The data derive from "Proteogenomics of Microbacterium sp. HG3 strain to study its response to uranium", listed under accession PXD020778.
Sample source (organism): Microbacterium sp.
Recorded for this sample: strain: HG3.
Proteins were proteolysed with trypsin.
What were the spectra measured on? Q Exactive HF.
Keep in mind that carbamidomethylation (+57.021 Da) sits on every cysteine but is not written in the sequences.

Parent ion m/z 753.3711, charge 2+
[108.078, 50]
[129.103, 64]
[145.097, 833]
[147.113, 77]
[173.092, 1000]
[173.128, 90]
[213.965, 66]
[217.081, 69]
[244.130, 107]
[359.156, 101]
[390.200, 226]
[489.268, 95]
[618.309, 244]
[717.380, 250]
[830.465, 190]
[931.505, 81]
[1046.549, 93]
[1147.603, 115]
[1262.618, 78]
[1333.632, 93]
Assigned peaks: 147.113 = y1 +K | 390.200 = y3 +NE | 489.268 = y4 +V | 618.309 = y5 +E | 717.380 = y6 +V | 830.465 = y7 +L | 931.505 = y8 +T | 1046.549 = y9 +D | 1262.618 = y11 +DT | 1333.632 = y12 +A | 173.092 = b2 +TA | 244.130 = b3 +A | 359.156 = b4 +D | 129.103 = y1-H2O | 145.097 = a2 | 217.081 = internal DT
Best candidate: TAADTDTLVEVNEK
Estimated probability: 99%
Mods: none
Calculated mass: 1504.7257 Da
Bond coverage: 11 of 13
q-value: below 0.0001